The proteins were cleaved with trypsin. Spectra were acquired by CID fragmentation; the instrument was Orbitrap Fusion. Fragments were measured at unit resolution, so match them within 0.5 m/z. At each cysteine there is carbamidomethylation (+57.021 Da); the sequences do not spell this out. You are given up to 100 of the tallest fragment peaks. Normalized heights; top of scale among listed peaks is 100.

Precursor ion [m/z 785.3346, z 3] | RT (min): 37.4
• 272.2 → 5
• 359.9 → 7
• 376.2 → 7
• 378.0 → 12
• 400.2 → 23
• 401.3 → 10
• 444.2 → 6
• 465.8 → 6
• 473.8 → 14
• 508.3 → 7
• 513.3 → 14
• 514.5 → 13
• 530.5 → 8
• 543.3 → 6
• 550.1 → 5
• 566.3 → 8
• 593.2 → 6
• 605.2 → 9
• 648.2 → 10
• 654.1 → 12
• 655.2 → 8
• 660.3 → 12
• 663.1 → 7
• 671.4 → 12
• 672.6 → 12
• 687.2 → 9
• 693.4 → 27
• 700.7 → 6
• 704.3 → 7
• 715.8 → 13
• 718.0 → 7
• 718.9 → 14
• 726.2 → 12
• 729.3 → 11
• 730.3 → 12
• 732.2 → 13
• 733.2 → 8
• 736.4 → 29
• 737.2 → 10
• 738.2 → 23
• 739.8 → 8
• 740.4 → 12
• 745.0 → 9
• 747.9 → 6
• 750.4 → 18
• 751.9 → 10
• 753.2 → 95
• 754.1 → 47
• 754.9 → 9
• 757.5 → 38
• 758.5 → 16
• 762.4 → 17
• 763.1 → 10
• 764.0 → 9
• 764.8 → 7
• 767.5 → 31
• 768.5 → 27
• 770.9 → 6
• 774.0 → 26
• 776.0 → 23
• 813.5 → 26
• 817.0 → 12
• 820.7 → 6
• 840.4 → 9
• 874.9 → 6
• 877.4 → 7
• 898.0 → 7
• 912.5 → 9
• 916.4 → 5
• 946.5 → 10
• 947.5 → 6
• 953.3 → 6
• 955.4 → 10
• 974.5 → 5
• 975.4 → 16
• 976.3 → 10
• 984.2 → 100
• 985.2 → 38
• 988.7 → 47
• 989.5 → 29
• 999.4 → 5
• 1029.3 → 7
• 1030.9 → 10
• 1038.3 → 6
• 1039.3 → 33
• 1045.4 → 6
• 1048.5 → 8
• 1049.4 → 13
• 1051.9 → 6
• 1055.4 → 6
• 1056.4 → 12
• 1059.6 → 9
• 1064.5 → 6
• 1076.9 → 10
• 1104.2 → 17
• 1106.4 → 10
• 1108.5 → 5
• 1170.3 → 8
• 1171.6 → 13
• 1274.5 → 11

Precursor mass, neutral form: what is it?
Computed: 2352.982 Da. Method: (m/z − 1.00728) × 3.

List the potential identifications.
GSGGEGDDESEQFIQTGM(ox)HSNR, confident

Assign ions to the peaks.
y17++ 984.2, y13++ 776.0, y8++ 473.8, y4 513.3, y12++ 732.2, y5 660.3, y8 946.5, b13++ 648.2, y19++ 1076.9, y16++ 955.4, y9 1059.6, y14++ 840.4, b18-H2O++ 912.5, y18++ 1048.5, y15++ 898.0, y3 376.2, y8 isotope 947.5, y2-NH3 272.2

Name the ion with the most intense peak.
For m/z 984.2, the assignment is y17++: the last 17 residues (GDDESEQFIQTGMHSNR), charge 2+.

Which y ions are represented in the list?
y3, y4, y5, y8, y9, y12, y13, y14, y15, y16, y17, y18 and y19.

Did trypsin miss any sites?
No missed cleavages.